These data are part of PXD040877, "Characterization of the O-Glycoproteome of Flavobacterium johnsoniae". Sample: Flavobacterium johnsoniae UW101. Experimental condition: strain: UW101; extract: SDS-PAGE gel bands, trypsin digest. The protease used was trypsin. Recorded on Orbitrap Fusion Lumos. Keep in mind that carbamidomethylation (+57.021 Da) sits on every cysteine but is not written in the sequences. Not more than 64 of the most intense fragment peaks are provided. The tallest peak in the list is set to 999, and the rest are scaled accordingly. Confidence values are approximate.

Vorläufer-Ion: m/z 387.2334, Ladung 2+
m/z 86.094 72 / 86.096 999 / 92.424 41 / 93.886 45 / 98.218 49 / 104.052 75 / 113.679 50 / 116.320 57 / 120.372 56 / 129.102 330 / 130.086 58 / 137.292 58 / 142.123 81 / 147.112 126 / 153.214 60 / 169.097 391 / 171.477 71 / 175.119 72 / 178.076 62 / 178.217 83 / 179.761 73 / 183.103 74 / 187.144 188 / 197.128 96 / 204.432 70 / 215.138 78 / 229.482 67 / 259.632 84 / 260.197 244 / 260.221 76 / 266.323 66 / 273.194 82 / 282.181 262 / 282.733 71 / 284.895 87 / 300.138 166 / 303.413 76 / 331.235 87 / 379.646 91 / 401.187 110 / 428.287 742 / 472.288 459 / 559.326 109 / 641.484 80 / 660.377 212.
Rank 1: ITMPALK - high
Modifications: none
Error: +0.7 ppm
Backbone bonds with an ion: 6 of 6
Protein: Saccharopine dehydrogenase [NAD(+), L-lysine-forming] (Fjoh_4787, A5FAH7)
Ion assignments: immonium L/I at 86.096, y4 at 428.287, int(PA) at 169.097, y1-H2O at 129.102, int(PAL) at 282.181, y2 at 260.197, y6 at 660.377, a2 at 187.144, int(MPA) at 300.138, y1 at 147.112, int(TMPA) at 401.187, y5 at 559.326, b2-H2O at 197.128, y3 at 331.235, b2 at 215.138, immonium M at 104.052, y1-NH3 at 130.086